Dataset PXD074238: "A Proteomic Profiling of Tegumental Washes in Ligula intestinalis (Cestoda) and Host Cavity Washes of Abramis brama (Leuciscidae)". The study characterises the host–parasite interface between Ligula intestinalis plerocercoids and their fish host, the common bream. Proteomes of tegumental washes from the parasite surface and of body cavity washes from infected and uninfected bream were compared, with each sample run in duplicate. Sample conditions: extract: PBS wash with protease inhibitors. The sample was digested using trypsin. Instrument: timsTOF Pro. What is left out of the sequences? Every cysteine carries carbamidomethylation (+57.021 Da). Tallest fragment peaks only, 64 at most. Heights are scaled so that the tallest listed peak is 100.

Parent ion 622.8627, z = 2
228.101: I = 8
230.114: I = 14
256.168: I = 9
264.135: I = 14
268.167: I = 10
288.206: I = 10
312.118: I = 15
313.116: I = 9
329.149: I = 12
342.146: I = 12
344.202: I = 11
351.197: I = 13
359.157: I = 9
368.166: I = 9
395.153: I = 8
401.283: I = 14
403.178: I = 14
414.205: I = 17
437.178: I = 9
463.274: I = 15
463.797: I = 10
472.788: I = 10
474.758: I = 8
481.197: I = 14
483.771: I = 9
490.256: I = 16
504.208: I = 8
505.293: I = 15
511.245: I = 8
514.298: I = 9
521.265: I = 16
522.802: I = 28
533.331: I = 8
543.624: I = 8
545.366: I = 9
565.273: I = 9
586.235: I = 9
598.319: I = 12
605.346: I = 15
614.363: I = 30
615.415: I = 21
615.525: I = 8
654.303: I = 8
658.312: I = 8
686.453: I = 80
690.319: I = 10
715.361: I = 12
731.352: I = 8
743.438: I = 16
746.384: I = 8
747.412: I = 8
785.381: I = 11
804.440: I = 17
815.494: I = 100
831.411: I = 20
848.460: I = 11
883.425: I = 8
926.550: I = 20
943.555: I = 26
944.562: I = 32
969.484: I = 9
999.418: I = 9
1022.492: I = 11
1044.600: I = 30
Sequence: SLTQEATLLLR
Reliability: 0.99
Chemical formula: C54H97N15O18
Calculated mass: 1243.7136 Da
Matched intensity: 34%
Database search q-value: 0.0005
Labelled peaks: 359.157 is internal-TQE, 401.283 is y3, 463.274 is y8-H2O++, 522.802 is y9++, 615.415 is y5, 686.453 is y6, 731.352 is b7, 815.494 is y7, 943.555 is y8, 1044.600 is y9